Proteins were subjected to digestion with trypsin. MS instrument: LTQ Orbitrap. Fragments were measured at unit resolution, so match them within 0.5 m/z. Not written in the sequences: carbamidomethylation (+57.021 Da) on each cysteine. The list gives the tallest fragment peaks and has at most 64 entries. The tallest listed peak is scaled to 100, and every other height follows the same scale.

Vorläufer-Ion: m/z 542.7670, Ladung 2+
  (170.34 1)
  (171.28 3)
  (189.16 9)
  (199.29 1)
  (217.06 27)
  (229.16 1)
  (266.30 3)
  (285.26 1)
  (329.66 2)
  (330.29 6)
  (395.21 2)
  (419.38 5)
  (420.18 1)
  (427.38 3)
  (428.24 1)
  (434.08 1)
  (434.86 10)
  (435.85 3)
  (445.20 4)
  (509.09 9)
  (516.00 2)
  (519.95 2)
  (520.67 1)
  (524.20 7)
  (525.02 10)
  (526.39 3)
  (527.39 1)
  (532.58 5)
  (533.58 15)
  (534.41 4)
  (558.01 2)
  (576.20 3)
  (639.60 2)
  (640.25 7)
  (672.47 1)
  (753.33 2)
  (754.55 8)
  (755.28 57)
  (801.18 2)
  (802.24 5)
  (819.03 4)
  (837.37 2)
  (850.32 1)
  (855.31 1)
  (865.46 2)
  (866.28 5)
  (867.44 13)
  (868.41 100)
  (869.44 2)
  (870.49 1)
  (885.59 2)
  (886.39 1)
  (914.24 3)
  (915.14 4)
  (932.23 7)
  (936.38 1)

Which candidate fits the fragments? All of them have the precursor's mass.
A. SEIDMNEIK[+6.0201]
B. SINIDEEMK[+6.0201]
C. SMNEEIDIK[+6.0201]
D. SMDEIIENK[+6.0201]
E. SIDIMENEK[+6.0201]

Answer: A (SEIDMNEIK[+6.0201]).

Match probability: 99%
Fragment matches: a2 = 189.16 | b2 = 217.06 | y2 = 266.30 | b3 = 330.29 | y7^2 = 434.86 | b4 = 445.20 | y4 = 509.09 | p-H2O^2 = 533.58 | b5 = 576.20 | y5 = 640.25 | y6 = 755.28 | b7-NH3 = 802.24 | y7 = 868.41 | y7+i = 869.44 | b8-H2O = 914.24 | b8 = 932.23